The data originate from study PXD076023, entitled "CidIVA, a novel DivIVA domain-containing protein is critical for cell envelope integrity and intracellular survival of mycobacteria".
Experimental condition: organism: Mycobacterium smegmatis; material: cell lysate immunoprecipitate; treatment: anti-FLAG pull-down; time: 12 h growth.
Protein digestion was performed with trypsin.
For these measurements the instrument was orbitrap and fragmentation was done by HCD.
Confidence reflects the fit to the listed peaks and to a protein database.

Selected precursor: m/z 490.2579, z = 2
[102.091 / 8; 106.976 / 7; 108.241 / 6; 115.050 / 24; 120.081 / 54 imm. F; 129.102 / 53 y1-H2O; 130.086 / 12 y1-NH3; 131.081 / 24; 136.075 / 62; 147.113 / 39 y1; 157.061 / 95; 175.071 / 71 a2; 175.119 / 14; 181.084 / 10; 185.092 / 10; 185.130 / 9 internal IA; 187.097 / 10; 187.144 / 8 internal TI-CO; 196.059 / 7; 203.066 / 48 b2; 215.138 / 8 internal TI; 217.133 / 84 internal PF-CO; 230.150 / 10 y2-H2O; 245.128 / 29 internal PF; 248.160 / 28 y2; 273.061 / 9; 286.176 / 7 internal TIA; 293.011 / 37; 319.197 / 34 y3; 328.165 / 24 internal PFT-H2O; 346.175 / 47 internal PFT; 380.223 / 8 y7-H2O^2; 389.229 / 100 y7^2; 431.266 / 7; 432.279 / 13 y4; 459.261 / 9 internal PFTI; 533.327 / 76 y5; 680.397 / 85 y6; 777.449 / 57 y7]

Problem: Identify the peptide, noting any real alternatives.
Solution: SDPFTIATK
Reliability: secure

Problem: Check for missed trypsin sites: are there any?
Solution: It has none.